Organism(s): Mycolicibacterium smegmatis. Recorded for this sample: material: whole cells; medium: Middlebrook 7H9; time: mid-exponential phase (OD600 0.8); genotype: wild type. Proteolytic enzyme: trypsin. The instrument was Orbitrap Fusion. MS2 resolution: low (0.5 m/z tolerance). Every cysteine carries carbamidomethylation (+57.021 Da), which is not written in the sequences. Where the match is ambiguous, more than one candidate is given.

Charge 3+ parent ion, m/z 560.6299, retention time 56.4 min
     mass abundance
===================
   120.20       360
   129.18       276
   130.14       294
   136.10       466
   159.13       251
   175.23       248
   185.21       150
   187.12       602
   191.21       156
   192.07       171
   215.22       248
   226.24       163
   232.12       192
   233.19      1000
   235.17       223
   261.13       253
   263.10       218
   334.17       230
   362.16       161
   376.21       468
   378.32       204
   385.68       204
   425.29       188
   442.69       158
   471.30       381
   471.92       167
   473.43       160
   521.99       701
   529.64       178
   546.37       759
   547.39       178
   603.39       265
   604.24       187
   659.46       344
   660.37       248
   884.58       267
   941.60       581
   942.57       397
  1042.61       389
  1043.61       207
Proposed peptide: LFDVYTGPQIGEGRK
Confidence: 0.99
Alternatives: nothing close
Chemical formula: C76H118N20O23
Calculated monoisotopic mass: 1678.8679 Da
Bonds covered: 8 of 14
Protein: Phenylalanine--tRNA ligase beta subunit (pheT, I7G3K9)
Protein positions: 777-791
Taxon: Mycolicibacterium smegmatis
Observed mass: 1678.868 Da
Order not fixed by the main ion series: L1-F2, P8-Q9, G11-K15
Peak identities:
233.19	a(2)
546.37	y(5)
521.99	y(10)++
941.60	y(9)
376.21	b(3)
136.10	imm Y
942.57	y(9) isotope
1042.61	y(10)
471.30	y(9)++
120.20	imm F
659.46	y(6)
130.14	y(1)-NH3
129.18	y(1)-H2O
884.58	y(8)
603.39	y(11)++
261.13	b(2)
1043.61	y(10) isotope
547.39	y(5) isotope
442.69	y(8)++